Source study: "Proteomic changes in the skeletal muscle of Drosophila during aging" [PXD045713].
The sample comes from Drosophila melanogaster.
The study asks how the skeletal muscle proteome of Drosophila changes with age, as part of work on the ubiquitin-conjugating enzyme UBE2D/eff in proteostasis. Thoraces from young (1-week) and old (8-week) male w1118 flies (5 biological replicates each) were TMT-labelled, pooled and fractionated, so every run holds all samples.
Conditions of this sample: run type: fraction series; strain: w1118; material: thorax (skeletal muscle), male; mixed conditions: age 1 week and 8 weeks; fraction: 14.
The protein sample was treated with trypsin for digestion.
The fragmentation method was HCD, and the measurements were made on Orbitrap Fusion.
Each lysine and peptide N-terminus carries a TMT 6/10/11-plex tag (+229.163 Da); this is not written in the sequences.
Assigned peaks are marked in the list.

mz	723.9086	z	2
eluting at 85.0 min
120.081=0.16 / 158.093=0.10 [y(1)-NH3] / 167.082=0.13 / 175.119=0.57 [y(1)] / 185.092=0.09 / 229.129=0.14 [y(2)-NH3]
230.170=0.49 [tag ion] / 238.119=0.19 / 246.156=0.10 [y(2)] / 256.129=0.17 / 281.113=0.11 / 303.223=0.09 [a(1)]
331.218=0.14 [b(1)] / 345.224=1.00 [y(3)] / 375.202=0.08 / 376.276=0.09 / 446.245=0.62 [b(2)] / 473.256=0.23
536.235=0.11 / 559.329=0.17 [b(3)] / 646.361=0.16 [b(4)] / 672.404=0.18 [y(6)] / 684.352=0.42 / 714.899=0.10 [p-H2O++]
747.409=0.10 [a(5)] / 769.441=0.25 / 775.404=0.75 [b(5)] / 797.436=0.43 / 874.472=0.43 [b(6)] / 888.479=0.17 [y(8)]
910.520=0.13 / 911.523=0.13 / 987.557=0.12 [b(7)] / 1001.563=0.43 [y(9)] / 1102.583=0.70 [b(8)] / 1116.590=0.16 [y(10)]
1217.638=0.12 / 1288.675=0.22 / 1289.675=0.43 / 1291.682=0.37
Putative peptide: TDLSEVLDVAR
Chance of being right: 90%
Not ruled out: none in contention
Modified residues: only the fixed ones; Bonds covered: 10 of 10; Precursor neutral mass: 1445.803 Da; Stretches of unproven order: none